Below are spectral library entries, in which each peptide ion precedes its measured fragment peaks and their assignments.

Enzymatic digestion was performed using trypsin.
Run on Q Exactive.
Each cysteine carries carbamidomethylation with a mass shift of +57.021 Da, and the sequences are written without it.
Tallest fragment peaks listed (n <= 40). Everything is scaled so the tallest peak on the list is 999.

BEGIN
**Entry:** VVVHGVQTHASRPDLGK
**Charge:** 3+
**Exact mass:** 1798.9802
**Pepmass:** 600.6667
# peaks
101.0710=47 "immonium Q"
110.0714=894 "immonium H"
129.1018=168 "y1-H2O"
130.0858=67 "y1-NH3"
147.1118=77 "y1"
166.0605=117
171.1488=495 "a2"
175.1185=41
195.0867=164 "internal HG"
199.1436=376 "b2"
204.1338=94 "y2"
209.1395=92 "internal VH-CO"
220.1070=68
237.1340=182 "internal VH"
276.1441=41
294.1551=146 "internal VHG"
317.2181=120 "y3"
393.2239=35 "internal VVHG"
422.2151=31 "internal HGVQ"
442.7371=37
505.2510=47
523.2623=34
527.2537=35
529.2960=34 "y5"
596.8084=47 "y11-NH3²⁺"
664.3140=34
772.4249=121 "y7"
843.4675=233 "y8"
980.5208=180 "y9"
1049.4963=37
1081.5564=131 "y10"
1186.5677=207
1209.6318=31 "y11"
1210.6072=32
1237.6259=30
1365.7150=526 "y13"
1374.6758=117
1484.7649=113 "y14-H2O"
1502.7701=999 "y14"
1601.8381=72 "y15"
END
Conf.: 99%

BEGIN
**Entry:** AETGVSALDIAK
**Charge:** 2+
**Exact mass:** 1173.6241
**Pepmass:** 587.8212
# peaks
101.0708=132
102.0556=528 "immonium E"
110.0716=174
120.0812=364
129.1028=421 "y1-H2O"
131.0810=96 "internal TG-CO"
136.0756=319
143.1184=342
147.1130=305 "y1"
155.0814=276
157.1334=257 "internal AL-CO"
159.0763=359 "internal TG"
171.1131=357
173.0924=999 "a2"
175.1193=196
183.1494=162
185.1285=123 "internal AL"
201.0875=713 "b2"
201.1237=144 "y2-NH3"
218.1504=402 "y2"
229.1184=181 "internal LD"
242.1503=365
258.1453=264 "internal TGV"
259.1652=208
331.2343=233 "y3"
341.1450=86 "b4-H2O"
348.0686=572
387.1876=438 "internal ETGV"
446.2617=158 "y4"
487.2625=99
502.2708=297
559.3446=148 "y5"
584.3132=139
630.3851=203 "y6"
665.3391=87
717.4146=956 "y7"
802.4267=235
828.4000=92
873.5000=319 "y9"
974.5464=142 "y10"
END
Conf.: 99%

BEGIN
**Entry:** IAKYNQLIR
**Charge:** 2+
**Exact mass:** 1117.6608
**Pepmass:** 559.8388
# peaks
84.0452=89 "immonium Q-NH3"
84.0816=433 "immonium K-NH3"
86.0971=999 "immonium L/I"
101.0716=143 "immonium Q"
104.0534=86
120.0812=98
129.1028=734
130.0867=143
147.1130=469
157.1340=163 "a2"
175.1193=170 "y1"
185.1288=576 "b2"
187.1444=357
196.1446=90
197.1288=119
215.1395=119
229.1189=124
244.1300=132
262.1401=931
298.2125=81
300.1555=95
375.2239=699
386.2151=235
413.2399=214
446.2617=342
451.2303=123
459.2581=112 "b4-NH3"
493.2817=100
592.3209=227
643.3887=139 "y5"
696.3770=100
786.4326=84
806.4521=278 "y6"
811.4095=232
819.4506=138
875.4044=124
902.4512=116
934.5468=78 "y7"
1030.5404=117
1099.6077=207
END
Conf.: 98%